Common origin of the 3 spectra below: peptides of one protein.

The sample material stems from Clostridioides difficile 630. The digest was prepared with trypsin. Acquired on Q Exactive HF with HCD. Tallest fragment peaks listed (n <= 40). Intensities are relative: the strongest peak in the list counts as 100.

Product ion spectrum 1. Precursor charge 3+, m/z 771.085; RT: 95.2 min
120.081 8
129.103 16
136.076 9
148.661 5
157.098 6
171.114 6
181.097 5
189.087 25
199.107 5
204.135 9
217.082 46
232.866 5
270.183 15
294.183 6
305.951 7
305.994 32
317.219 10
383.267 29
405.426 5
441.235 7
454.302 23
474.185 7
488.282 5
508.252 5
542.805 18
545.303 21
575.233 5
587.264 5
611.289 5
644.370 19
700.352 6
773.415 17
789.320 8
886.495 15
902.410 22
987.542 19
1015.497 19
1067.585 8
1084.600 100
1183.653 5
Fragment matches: 204.135 (y2 +GK) | 317.219 (y3 +I) | 488.282 (y5 +NG) | 545.303 (y6 +G) | 644.370 (y7 +V) | 773.415 (y8 +E) | 886.495 (y9 +I) | 987.542 (y10 +T) | 1084.600 (y11 +P) | 542.805 (y11++) | 1183.653 (y12 +V) | 217.082 (b2 +SE) | 575.233 (b6) | 789.320 (b8 +VD) | 902.410 (b9 +I) | 1015.497 (b10 +I) | 129.103 (y1-H2O) | 1067.585 (y11-NH3) | 189.087 (a2) | 157.098 (int VG) | 171.114 (int GI) | 181.097 (int PT-H2O) | 199.107 (int PT) | 441.235 (int PTIE)
Likeliest peptide: SEVSGDVDIILVPTIEVGNGIGK [0.99]

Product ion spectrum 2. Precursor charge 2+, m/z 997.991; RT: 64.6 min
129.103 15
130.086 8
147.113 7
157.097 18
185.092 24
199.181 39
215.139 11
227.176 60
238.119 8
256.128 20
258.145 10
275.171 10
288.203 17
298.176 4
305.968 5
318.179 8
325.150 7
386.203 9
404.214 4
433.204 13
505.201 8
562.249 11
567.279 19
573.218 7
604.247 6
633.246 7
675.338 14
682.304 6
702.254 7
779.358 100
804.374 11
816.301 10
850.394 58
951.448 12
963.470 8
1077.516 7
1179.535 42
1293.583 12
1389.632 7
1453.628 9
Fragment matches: 147.113 (y1 +K) | 275.171 (y2 +Q) | 404.214 (y3 +E) | 567.279 (y4 +Y) | 682.304 (y5 +D) | 779.358 (y6 +P) | 850.394 (y7 +A) | 963.470 (y8 +I) | 1077.516 (y9 +N) | 1453.628 (y13) | 227.176 (b2 +LL) | 129.103 (y1-H2O) | 130.086 (y1-NH3) | 258.145 (y2-NH3) | 386.203 (y3-H2O) | 1389.632 (y13-CH4SO) | 199.181 (a2) | 215.139 (int IT)
Likeliest peptide: LLITTDGGM[Oxidation]NIAPDYEQK [0.99]

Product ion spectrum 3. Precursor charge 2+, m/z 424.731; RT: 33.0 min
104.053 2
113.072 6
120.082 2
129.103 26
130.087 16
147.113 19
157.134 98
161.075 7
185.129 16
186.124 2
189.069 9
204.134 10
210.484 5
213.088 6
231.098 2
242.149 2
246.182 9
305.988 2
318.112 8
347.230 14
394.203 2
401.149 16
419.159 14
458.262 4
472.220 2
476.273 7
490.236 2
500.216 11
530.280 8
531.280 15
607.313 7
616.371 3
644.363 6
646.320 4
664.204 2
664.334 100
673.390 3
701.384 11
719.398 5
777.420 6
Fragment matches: 147.113 (y1 +K) | 246.182 (y2 +V) | 347.230 (y3 +T) | 476.273 (y4 +E) | 607.313 (y5 +M) | 664.334 (y6 +G) | 777.420 (y7 +L) | 185.129 (b2 +AL) | 242.149 (b3 +G) | 129.103 (y1-H2O) | 130.087 (y1-NH3) | 458.262 (y4-H2O) | 646.320 (y6-H2O) | 157.134 (a2) | 161.075 (int GM-CO) | 189.069 (int GM) | 213.088 (int ET-H2O) | 231.098 (int ET) | 318.112 (int GME) | 419.159 (int GMET) | 104.053 (imm M)
Likeliest peptide: ALGMETVK [0.99]

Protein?
Phosphate butyryltransferase (Phosphotransbutyrylase) (ptb1, Q189Q9).

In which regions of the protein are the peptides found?
LLITTDGGMNIAPDYEQK (136-153), ALGMETVK (166-173), SEVSGDVDIILVPTIEVGNGIGK (233-255).

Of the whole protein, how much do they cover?
Out of 303 residues, 49; that is 16%.